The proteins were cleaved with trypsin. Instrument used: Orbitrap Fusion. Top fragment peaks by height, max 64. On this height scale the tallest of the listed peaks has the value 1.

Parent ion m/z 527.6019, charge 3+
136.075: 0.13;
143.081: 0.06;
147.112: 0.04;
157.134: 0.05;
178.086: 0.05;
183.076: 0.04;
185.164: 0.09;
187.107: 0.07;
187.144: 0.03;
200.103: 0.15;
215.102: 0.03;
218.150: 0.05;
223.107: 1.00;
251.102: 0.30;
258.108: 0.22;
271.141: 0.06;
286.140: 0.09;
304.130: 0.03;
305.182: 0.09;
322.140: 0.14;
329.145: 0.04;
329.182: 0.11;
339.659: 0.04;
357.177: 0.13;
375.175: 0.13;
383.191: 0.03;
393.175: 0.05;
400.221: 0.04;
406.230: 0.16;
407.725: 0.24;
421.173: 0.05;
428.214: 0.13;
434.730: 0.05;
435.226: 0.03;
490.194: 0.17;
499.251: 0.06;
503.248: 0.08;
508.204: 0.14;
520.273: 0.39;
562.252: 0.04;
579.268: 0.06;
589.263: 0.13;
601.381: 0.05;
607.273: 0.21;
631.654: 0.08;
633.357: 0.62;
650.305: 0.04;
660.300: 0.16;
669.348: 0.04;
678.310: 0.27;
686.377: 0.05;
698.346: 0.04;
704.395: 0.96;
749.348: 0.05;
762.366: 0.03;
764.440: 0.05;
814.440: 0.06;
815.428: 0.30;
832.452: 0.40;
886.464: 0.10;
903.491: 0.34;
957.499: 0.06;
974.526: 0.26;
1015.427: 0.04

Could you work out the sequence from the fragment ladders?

The precursor is at m/z 527.6019, its charge is 3+, and its neutral mass is 1579.784 Da.

y ions: C-terminus first, starting mass water plus a proton (19.018):
y1 147.112: +128.094 = K
y2 218.150: +71.038 = A
y3 305.182: +87.032 = S
y4 406.230: +101.048 = T
y5 520.273: +114.043 = N
y6 633.357: +113.084 = L/I
y7 704.395: +71.038 = A
y8 832.452: +128.057 = Q
y9 903.491: +71.039 = A
y10 974.526: +71.035 = A
Whole peptide (MH+) minus the last y ion: 606.27 = a stretch that the mass alone does not identify

Stepping through the b ions from the N-terminus, beginning from a proton (1.007):
b2 251.102: +250.095 = a gap (could be C + F, or S + Y, in either order)
b3 322.140: +71.038 = A
b4 393.175: +71.035 = A
b5 508.204: +115.029 = D
b6 607.273: +99.069 = V
b7 678.310: +71.037 = A
b8 749.348: +71.038 = A

Combined: <gap 250.095>AADVAAQALNTSAK. These steps give only the mass of each gap. L is written for L/I.

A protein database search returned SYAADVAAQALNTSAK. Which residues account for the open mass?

SY accounts for the 250.095 gap (calc. 250.095).
Peptide mass: 1579.784 Da (calculated).

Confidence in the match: almost certain
Ions assigned: y1 = 147.112, y2 = 218.150, y3 = 305.182, y4 = 406.230, y5 = 520.273, y6 = 633.357, y7 = 704.395, y8 = 832.452, y9 = 903.491, y10 = 974.526, b2 = 251.102, b3 = 322.140, b4 = 393.175, b5 = 508.204, b6 = 607.273, b7 = 678.310, b8 = 749.348, y5-NH3 = 503.248, y7-H2O = 686.377, y8-H2O = 814.440, y8-NH3 = 815.428, y8-H2O^2 = 407.725, y9-NH3 = 886.464, y10-NH3 = 957.499, b3-H2O = 304.130, b5-H2O = 490.194, b6-H2O = 589.263, b7-H2O = 660.300, a2 = 223.107, internal AA = 143.081, internal DV-CO = 187.107, internal AQ = 200.103, internal DV = 215.102, internal AAD = 258.108, internal AAQ = 271.141, internal ADV = 286.140, internal LNT = 329.182, internal AADV = 357.177, internal ALNT = 400.221, internal YAAD = 421.173, Y immonium = 136.075